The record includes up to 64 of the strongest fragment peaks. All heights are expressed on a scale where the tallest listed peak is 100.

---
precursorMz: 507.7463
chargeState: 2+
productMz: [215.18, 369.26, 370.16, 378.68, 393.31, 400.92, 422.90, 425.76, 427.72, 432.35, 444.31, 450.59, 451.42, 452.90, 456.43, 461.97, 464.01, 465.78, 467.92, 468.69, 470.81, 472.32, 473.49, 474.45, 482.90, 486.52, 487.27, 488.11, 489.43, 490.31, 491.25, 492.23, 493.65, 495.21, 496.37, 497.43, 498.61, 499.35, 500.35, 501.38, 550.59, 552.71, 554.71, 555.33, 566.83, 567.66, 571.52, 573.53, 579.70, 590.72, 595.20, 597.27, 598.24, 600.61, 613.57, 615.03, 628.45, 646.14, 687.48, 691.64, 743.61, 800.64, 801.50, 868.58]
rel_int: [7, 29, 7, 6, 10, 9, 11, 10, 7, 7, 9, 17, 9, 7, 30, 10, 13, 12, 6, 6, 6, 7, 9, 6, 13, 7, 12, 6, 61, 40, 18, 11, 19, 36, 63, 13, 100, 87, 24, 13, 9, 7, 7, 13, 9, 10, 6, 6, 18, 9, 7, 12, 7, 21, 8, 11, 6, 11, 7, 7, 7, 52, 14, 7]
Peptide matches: {"LTNDDSPPR": "95%"}
Modified residues: none | Monoisotopic mass: 1013.4778 Da | Error: +0.3 ppm | Bond coverage: 5 of 8 | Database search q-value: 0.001 | Organism: Selaginella moellendorffii | Order not fixed by the main ion series: L1-T2, N3-D4, P8-R9
Fragment annotation:
b2 215.18
y3 369.26
y3 M+1 370.16
y7^2 400.92
b4 444.31
y4 456.43
parent-H2O^2 498.61
y5 571.52
b6-H2O 628.45
b7 743.61
y7 800.64
y7 M+1 801.50

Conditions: The sample analysed here came from Selaginella moellendorffii. The peptides come from proteins digested with trypsin. The experiment used Orbitrap Fusion Lumos as its mass spectrometer. Fragment masses are of low resolution, good to about 0.5 m/z.